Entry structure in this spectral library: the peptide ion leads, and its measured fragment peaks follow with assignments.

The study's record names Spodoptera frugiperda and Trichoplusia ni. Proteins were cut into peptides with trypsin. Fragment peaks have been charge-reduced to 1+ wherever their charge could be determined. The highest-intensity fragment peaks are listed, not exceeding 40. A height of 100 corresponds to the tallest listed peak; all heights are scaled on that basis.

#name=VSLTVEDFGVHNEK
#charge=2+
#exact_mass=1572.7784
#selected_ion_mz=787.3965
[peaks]
136.075(9%)
147.027(4%)
170.579(4%)
173.129(21%) internal SL-CO
178.211(29%)
187.108(22%) b2
201.124(22%) internal SL
233.722(5%)
241.577(5%)
282.181(21%) b3-H2O
284.159(6%) internal SLT-H2O
302.172(7%) internal SLT
346.176(6%)
381.140(18%)
383.229(27%) b4-H2O
390.199(21%) y3
399.151(22%)
401.240(11%) b4
482.299(6%) b5-H2O
512.244(8%)
518.261(6%)
527.260(37%) y4
628.307(9%)
638.294(7%)
656.305(6%)
657.285(7%)
675.317(8%)
683.350(20%) y6
765.829(8%)
770.391(7%)
799.342(8%)
830.413(52%) y7
945.445(34%) y8
1074.480(100%) y9
1076.504(8%)
1173.557(33%) y10
1174.546(11%)
1274.598(62%) y11
ID confidence: high

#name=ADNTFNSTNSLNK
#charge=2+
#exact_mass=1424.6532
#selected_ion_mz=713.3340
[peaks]
120.081(6%) F immonium
129.103(7%) y1-H2O
136.076(8%)
142.539(7%)
147.113(10%) y1
155.790(8%)
159.078(8%) a2
175.119(9%)
187.072(12%) b2
188.105(10%) internal NT-CO
198.087(11%) internal NT-H2O
211.145(14%)
216.099(9%) internal NT
261.157(19%) y2
264.962(8%)
357.141(11%)
384.155(15%) b4-H2O
402.164(20%) b4
461.271(16%) y4
485.305(9%)
531.221(9%) b5-H2O
575.321(13%) y5
626.712(10%)
628.063(10%)
647.352(15%)
649.358(52%)
670.329(9%)
708.346(17%)
763.396(29%) y7
836.900(39%)
837.413(16%)
877.440(100%) y8
920.950(10%)
965.965(17%)
1024.506(84%) y9
1787.824(28%)
1858.882(31%)
ID confidence: high

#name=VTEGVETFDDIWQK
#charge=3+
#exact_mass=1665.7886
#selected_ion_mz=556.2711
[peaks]
120.081(81%) F immonium
136.076(9%)
159.092(30%) W immonium
175.118(8%)
178.209(23%)
201.123(23%) b2
213.087(7%)
229.119(9%) internal VE
257.158(9%)
258.145(10%) y2-NH3
263.102(9%) internal FD
275.171(26%) y2
286.141(7%) internal EGV
288.119(9%) internal TEG
300.170(7%) internal IW
315.145(11%) internal WQ
359.195(10%) a4
369.178(13%) b4-H2O
376.151(28%)
387.189(33%) b4
416.195(7%)
418.206(13%)
435.235(80%)
461.251(43%) y3
475.219(63%)
486.254(10%) b5
535.904(8%)
588.309(9%)
605.343(59%)
615.303(12%) b6
657.323(13%)
689.365(31%) y5
702.344(10%)
706.389(54%)
797.050(7%)
804.389(100%) y6
835.434(10%)
951.457(15%) y7
1052.502(9%) y8
1423.263(8%)
ID confidence: high

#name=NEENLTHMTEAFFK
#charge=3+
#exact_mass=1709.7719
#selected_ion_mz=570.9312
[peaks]
120.081(97%) F immonium
129.103(9%) y1-H2O
147.113(12%) y1
173.128(21%)
177.102(3%)
186.091(8%)
201.123(5%)
216.099(5%) a2
249.124(83%)
261.156(26%)
277.118(41%)
294.181(5%) y2
302.156(6%)
304.167(10%)
334.140(28%)
360.224(15%)
375.202(11%)
430.243(6%)
453.215(11%)
486.235(3%)
491.268(18%)
556.265(3%) y9(2+)
562.300(39%)
605.310(6%)
648.819(4%)
661.370(27%)
704.364(9%)
734.359(8%) y12(2+)
742.380(3%) y6
808.430(11%)
865.462(100%)
873.422(5%) y7
976.495(7%)
994.505(21%)
1010.478(26%) y8
1016.549(26%)
1294.644(13%)
1338.655(6%) y11
1449.684(7%) y12-H2O
1508.772(84%)
ID confidence: high

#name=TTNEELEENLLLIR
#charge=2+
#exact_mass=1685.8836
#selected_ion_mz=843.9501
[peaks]
175.121(3%) y1
203.102(1%) b2
213.087(1%)
216.098(1%)
244.093(2%)
288.204(1%) y2
312.156(3%)
322.187(2%)
326.171(1%)
373.137(2%) internal NEE
401.286(2%) y3
411.223(3%)
425.236(1%)
476.273(1%)
514.373(1%) y4
524.310(2%)
583.354(1%)
584.359(2%)
741.501(3%) y6
870.544(5%) y7
923.536(1%)
999.584(9%) y8
1050.512(5%)
1102.587(4%)
1104.609(1%)
1112.668(10%) y9
1163.597(4%)
1241.711(7%) y10
1262.668(2%)
1331.691(1%)
1364.772(2%)
1370.758(2%) y11
1484.809(2%) y12
1529.834(1%)
1668.916(10%)
1685.944(100%)
ID confidence: high

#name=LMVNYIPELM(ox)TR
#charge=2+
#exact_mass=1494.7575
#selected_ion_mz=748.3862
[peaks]
136.076(13%) Y immonium
169.133(17%)
173.129(10%)
178.211(9%)
201.124(4%)
214.119(12%) internal VN
217.137(20%) a2
245.132(28%) b2
250.118(3%) internal NY-CO
278.115(3%) internal NY
307.145(3%)
344.201(3%) b3
345.159(4%) internal MVN
364.186(3%)
377.184(13%) internal VNY
391.198(8%) internal NYI
458.244(3%) b4
470.214(3%)
490.269(3%) internal VNYI
508.223(3%) internal MVNY
522.233(3%)
536.288(3%) y4
576.285(4%)
604.288(3%)
621.309(8%) b5
698.383(73%) y6-CH4SO
762.383(100%) y6
811.470(19%) y7-CH4SO
875.462(25%) y7
891.917(4%)
892.408(3%)
974.536(7%) y8-CH4SO
1022.984(3%)
1038.533(9%) y8
1088.572(25%) y9-CH4SO
1152.589(14%)
1153.567(13%)
1187.646(17%) y10-CH4SO
1251.637(7%) y10
1252.623(3%)
ID confidence: high